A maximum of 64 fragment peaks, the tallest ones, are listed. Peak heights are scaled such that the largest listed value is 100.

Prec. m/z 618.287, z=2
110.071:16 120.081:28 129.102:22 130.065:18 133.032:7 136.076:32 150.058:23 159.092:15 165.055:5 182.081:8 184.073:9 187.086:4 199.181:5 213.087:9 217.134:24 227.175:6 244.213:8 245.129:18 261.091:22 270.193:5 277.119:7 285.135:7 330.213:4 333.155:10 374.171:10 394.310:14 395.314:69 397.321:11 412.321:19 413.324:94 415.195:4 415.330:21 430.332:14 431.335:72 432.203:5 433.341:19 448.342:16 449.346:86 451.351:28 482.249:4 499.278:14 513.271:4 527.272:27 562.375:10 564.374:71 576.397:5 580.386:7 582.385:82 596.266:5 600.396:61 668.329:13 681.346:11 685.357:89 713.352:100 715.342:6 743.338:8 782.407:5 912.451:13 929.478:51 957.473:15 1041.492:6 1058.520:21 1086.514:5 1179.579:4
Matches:
* RPSWWPFEM | firm
Matched intensity: 29%
Cleavages seen: 4 of 8
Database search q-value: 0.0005
Protein: Acyl-CoA-binding domain-containing protein 5 (ACBD5, Q5T8D3)
Taxon: Homo sapiens
Neutral mass: 1234.559 Da
Stretches of unproven order: R1-W4, P6-F7
Labelled peaks:
* 120.08 = immonium F
* 150.06 = y1
* 159.09 = immonium W
* 261.09 = y2-H2O
* 499.28 = a4
* 527.27 = b4
* 685.36 = a5
* 713.35 = b5
* 929.48 = a7
* 957.47 = b7
* 1058.52 = a8
* 1086.51 = b8

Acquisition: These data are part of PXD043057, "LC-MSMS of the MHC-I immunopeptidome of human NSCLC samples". Species: Homo sapiens. Sample details: material: lung tumor tissue; clinical group: non-small cell lung carcinoma; extract: MHC class I immunoprecipitation (W6/32), eluted peptides. Which protease was used? None; the peptides were measured undigested. Which instrument? orbitrap.